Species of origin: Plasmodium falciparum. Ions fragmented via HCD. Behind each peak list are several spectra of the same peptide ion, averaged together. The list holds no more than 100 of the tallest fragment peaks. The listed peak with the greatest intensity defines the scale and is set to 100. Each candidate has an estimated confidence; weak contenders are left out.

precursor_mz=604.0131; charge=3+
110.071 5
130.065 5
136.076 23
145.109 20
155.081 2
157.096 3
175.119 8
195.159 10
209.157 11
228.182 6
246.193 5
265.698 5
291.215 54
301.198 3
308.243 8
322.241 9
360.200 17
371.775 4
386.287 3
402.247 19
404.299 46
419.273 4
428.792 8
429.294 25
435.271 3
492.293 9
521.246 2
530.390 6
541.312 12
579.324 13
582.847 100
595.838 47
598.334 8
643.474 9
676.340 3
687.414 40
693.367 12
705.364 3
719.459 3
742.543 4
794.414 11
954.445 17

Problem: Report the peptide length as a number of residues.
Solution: Residues: 13.

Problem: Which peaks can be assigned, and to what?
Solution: y1 = 175.12 | y3 = 435.27 | y4 = 492.29 | y5 = 579.32 | y6 = 693.37 | y7 = 794.41 | y8 = 954.45 | b1 2+ = 209.16 | b2 = 530.39 | b2 2+ = 265.70 | b3 = 643.47 | b3 2+ = 322.24 | b4 = 742.54 | b4 2+ = 371.78 | b5 2+ = 428.79 | y6-NH3 = 676.34 | prec-NH3 3+ = 598.33 | cleaved tag = 145.11

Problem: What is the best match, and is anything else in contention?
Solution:
  (itraq4)-K(itraq4)ILVNC(cam)TNSGFIR | 0.99

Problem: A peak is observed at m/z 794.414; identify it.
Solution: For m/z 794.414, the assignment is y7: the last 7 residues (TNSGFIR), charge 1+.